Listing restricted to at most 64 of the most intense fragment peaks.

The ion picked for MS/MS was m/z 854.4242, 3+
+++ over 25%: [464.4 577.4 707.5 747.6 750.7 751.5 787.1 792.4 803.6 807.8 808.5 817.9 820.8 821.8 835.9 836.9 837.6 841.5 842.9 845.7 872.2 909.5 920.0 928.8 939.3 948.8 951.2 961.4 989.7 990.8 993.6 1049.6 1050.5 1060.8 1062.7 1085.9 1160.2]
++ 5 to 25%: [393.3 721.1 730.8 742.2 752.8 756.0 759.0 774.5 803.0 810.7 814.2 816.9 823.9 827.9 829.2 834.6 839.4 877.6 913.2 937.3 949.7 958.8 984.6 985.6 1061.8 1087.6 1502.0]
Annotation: y2 (393.3) | y3 (464.4) | y4 (577.4) | y6 (747.6) | y8 (989.7) | y9 (1060.8) | y13(2+) (750.7) | y14(2+) (807.8) | b6 (707.5) | b8 (948.8) | b9 (1062.7) | b13 (1502.0) | b13(2+) (751.5) | b14(2+) (787.1) | b19(2+) (1049.6) | b7-NH3 (803.6) | b8 iso1 (949.7) | y9 iso1 (1061.8)
ID: AFNM[Oxidation]NLLQNPDQVAQNGLLAW[Dioxidation]R
Match probability: 85%
Other contenders: none of these 15%
Mods: oxidation on M4 and dioxidation on W21 | Calculated mass: 2560.2493 Da | Precursor error: +0.6 ppm | Bond coverage: 9 of 21 | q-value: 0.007 | Order taken from the database: A1-L6, L7-Q8, P10-V13, Q15-N16, G17-L18, W21-R22

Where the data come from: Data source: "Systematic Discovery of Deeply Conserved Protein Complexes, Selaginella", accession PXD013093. The sample originates from Selaginella moellendorffii. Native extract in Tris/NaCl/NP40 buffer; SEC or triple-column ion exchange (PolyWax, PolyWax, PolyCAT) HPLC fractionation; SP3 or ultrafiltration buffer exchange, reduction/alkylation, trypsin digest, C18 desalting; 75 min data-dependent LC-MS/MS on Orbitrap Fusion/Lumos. Sample details: run type: fraction series; material: green tissue; extract: native protein extract, size exclusion chromatography; fraction: SEC fraction 33. Proteolysis was carried out with trypsin. Instrument | Orbitrap Fusion Lumos. Expect fragment mass errors of up to 0.5 m/z.